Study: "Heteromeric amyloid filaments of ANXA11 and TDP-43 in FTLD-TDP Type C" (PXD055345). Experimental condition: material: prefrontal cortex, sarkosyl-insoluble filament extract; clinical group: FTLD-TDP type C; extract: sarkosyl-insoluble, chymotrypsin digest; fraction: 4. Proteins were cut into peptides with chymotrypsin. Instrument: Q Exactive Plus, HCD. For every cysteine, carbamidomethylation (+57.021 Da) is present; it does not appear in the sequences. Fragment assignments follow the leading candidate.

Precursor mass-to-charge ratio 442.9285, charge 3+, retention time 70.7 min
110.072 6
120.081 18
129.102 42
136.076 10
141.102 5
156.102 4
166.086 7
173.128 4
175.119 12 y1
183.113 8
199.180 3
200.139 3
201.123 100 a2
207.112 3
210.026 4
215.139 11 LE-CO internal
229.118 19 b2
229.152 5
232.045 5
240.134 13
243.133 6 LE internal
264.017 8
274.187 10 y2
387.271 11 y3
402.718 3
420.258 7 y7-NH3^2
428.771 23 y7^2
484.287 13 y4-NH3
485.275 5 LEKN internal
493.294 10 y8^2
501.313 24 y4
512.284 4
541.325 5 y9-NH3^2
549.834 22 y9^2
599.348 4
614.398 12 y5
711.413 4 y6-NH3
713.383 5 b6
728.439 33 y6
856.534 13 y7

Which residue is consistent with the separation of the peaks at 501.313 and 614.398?
Gap of 113.085 observed, consistent with residue mass 113.084 for leucine or isoleucine (L/I).

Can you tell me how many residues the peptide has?
11 residues long.

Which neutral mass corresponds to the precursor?
M = (m/z − 1.00728) × 3 = 1325.764 Da.

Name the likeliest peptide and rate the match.
DLLEKNINIVR
Conf.: 99%
Close rivals: -

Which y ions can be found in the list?
y1, y2, y3, y4, y5, y6, y7, y8 and y9.

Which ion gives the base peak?
The ion observed at m/z 201.123 is a2. It represents the first 2 residues (DL), charge 1+, minus CO.